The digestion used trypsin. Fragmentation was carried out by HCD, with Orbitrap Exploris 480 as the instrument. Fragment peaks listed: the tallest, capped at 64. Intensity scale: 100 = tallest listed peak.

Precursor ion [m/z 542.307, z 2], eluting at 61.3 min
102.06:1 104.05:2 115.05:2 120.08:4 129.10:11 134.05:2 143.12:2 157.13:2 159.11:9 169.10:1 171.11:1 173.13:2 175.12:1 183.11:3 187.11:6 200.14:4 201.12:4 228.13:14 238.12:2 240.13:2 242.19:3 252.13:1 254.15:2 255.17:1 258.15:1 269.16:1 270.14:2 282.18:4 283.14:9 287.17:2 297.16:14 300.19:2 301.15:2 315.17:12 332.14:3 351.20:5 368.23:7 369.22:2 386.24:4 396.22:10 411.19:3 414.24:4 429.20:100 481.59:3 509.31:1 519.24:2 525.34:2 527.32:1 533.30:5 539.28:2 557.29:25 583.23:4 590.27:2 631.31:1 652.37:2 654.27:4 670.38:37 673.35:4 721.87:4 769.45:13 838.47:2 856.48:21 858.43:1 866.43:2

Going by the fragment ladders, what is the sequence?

Converting the precursor at m/z 542.307 (2+) to neutral mass gives 1082.599 Da.

y-ion ladder, read starting at the C-terminus, from H2O plus a proton (19.018):
y1 134.05: +115.03 = D
y3 332.14: +198.09 = possibly P + T (order not shown)
y4 429.20: +97.06 = P
y5 557.29: +128.09 = K
y6 670.38: +113.09 = L/I
y7 769.45: +99.07 = V
y8 856.48: +87.03 = S
Mass difference, last y ion to MH+: 227.13 = possibly A + R, or L/I + N, or Q + V (order not shown)

Take a proton (1.007) as the start and read the b series from the N-terminus:
b? 115.05: +114.04 = tentatively N, or G + G
b? 228.13: +113.08 = L/I
b? 315.17: +87.04 = S
b? 414.24: +99.07 = V
b? 527.32: +113.08 = L/I

Sequence with mass gaps: <114.04>LSVLKP<198.09>D. Each L may be isoleucine.

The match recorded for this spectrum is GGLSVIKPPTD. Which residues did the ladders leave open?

GG accounts for the 114.04 gap (calc. 114.043).
PT accounts for the 198.09 gap (calc. 198.100).
Whole peptide: calculated 1082.597 Da, measured 1082.599.

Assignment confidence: 99%
Annotation: b2 (115.05), y1 (134.05), GL-CO internal (143.12), SV-CO internal (159.11), SV-H2O internal (169.10), GL internal (171.11), LS-CO internal (173.13), LS-H2O internal (183.11), SV internal (187.11), a3 (200.14), LS internal (201.12), b3 (228.13), GLS-H2O internal (240.13), IK internal (242.19), GLS internal (258.15), y5-H2O 2+ (270.14), LSV-H2O internal (282.18), a4 (287.17), b4-H2O (297.16), LSV internal (300.19), b4 (315.17), y3 (332.14), a5 (386.24), b5-H2O (396.22), y4-H2O (411.19), b5 (414.24), y4 (429.20), b6-H2O (509.31), b6 (527.32), prec-H2O 2+ (533.30), y5-H2O (539.28), y5 (557.29), y6-H2O (652.37), y6 (670.38), y7 (769.45), y8-H2O (838.47), y8 (856.48)